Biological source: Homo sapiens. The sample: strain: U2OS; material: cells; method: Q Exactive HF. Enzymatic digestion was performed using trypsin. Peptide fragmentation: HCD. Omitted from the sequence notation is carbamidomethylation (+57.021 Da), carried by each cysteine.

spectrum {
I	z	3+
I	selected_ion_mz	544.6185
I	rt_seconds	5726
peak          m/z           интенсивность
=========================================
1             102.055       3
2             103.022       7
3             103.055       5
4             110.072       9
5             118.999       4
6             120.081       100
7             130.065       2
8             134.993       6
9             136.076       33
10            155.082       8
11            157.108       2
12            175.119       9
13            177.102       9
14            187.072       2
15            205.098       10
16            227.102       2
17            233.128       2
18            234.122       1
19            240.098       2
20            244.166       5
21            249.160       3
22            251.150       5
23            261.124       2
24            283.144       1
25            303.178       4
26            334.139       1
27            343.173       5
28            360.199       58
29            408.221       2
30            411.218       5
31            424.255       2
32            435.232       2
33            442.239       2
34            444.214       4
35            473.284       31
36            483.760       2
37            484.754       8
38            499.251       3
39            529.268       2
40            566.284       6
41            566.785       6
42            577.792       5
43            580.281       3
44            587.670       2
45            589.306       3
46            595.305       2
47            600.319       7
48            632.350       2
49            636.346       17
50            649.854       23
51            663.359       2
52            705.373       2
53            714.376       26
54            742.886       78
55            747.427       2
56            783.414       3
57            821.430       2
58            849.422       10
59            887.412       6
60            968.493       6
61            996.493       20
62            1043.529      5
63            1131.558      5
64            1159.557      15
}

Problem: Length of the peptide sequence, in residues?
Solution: Its length is 14 residues.

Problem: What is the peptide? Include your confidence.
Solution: FGEVRPYFYLGGAR
Estimated confidence: 0.99
Next best: n/a

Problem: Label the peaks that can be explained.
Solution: immonium E (102.06); immonium F (120.08); immonium Y (136.08); y1-H2O (157.11); y1 (175.12); a2 (177.10); internal GE (187.07); b2 (205.10); internal PY-CO (233.13); internal PY (261.12); y3 (303.18); b3 (334.14); y4-NH3 (343.17); y4 (360.20); internal GEVR (442.24); y5 (473.28); b9^2+ (580.28); b5 (589.31); y10^2+ (600.32); y6 (636.35); y11^2+ (649.85); y12-H2O^2+ (705.37); y12^2+ (714.38); y13^2+ (742.89); y7 (783.41); a7 (821.43); b7 (849.42); a8 (968.49); b8 (996.49); y9 (1043.53); a9 (1131.56); b9 (1159.56)

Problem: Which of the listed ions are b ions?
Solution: b2, b3, b5, b7, b8 and b9.